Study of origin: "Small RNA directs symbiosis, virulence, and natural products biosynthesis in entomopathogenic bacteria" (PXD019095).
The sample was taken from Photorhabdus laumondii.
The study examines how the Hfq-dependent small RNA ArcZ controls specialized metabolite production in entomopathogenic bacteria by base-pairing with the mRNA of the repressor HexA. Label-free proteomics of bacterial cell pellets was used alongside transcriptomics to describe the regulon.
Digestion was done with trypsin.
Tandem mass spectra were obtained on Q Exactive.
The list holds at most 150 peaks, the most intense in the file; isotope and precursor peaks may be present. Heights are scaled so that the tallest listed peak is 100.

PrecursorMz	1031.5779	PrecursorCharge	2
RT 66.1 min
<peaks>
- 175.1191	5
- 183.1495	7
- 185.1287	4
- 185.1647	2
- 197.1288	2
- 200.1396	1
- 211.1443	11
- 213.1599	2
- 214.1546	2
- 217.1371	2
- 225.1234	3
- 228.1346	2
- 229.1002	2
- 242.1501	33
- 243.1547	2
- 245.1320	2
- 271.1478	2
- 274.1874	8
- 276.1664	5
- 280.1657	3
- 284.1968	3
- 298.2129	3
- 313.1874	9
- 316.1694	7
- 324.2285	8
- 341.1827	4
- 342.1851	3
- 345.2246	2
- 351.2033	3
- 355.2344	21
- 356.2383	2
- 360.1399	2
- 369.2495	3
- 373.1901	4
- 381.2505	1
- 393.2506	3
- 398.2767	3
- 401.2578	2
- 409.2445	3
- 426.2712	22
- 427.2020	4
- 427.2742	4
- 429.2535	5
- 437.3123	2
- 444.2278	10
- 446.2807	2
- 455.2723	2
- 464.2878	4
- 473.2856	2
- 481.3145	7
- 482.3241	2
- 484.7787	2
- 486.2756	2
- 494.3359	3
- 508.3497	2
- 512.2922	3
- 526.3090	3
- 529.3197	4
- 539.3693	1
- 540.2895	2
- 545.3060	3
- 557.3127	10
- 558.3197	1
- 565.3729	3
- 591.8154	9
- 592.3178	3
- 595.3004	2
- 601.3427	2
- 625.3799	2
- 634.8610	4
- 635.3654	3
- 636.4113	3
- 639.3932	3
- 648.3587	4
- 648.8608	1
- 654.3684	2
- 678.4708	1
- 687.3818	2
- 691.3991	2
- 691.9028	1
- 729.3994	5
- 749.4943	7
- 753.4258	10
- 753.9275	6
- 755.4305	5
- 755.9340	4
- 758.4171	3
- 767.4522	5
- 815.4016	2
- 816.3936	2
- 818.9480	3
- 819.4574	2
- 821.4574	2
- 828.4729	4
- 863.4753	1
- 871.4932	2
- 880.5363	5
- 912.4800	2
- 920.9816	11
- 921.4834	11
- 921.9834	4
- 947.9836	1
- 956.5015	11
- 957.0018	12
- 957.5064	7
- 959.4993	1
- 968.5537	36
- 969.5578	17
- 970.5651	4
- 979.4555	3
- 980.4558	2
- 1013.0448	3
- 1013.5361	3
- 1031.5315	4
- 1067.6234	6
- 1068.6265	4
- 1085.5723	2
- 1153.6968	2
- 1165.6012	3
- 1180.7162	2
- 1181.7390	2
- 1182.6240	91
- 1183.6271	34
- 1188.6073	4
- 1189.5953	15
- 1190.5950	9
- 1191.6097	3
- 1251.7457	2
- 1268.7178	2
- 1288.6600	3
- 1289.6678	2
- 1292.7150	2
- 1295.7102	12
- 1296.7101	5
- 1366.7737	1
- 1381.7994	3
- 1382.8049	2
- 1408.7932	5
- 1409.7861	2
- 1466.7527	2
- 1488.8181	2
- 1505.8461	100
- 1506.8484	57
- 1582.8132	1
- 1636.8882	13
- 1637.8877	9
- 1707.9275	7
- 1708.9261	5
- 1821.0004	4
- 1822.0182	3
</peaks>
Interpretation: LQLAMPLLPQEVQQQGIR, probability 99%
Mods: none
Formula: C91H156N26O26S
Share of listed intensity explained: 63%
Backbone bonds with an ion: 14 of 17
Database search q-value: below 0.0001
Protein match: Efflux pump membrane transporter (GPY51_11160, A0A6L9JKQ3)
Taxon: Photorhabdus laumondii
Labelled peaks:
175.1191: y(1)
345.2246: y(3)
473.2856: y(4)
601.3427: y(5)
729.3994: y(6)
828.4729: y(7)
1085.5723: y(9)
1182.6240: y(10)
591.8154: y(10) 2+
1295.7102: y(11)
648.3587: y(11) 2+
1408.7932: y(12)
1505.8461: y(13)
753.4258: y(13) 2+
1636.8882: y(14)
818.9480: y(14) 2+
1707.9275: y(15)
1821.0004: y(16)
242.1501: b(2)
355.2344: b(3)
426.2712: b(4)
557.3127: b(5)
654.3684: b(6)
767.4522: b(7)
880.5363: b(8)
455.2723: y(4)-H2O
1165.6012: y(10)-NH3
1488.8181: y(13)-NH3
225.1234: b(2)-NH3
409.2445: b(4)-NH3
540.2895: b(5)-NH3
214.1546: a(2)
398.2767: a(4)
529.3197: a(5)
183.1495: PL-CO internal
185.1287: LA internal
200.1396: VQ-CO internal
211.1443: PL internal
228.1346: VQ internal
229.1002: MP internal
313.1874: QLA internal
316.1694: LAM internal
324.2285: PLL internal
342.1851: MPL internal
444.2278: QLAM internal
243.1547: b(2) M+1
356.2383: b(3) M+1
427.2742: b(4) M+1
558.3197: b(5) M+1
592.3178: y(10) 2+ M+1
648.8608: y(11) 2+ M+1
753.9275: y(13) 2+ M+1
819.4574: y(14) 2+ M+1
1183.6271: y(10) M+1
1296.7101: y(11) M+1
1409.7861: y(12) M+1
1506.8484: y(13) M+1
1637.8877: y(14) M+1
1708.9261: y(15) M+1
1822.0182: y(16) M+1
Further peaks fit a co-eluting peptide: VLALAAIHHQVDIQSEDALVPLAANLDVR (3+), giving b(2) 213.1599, y(2) 274.1874, b(3) 284.1968, y(6) 687.3818, y(7) 758.4171, y(8) 871.4932, y(9) 968.5537, y(10) 1067.6234, b(11) 1153.6968, y(11) 1180.7162, y(12) 1251.7457, b(12) 1268.7178, y(13) 1366.7737, b(13) 1381.7994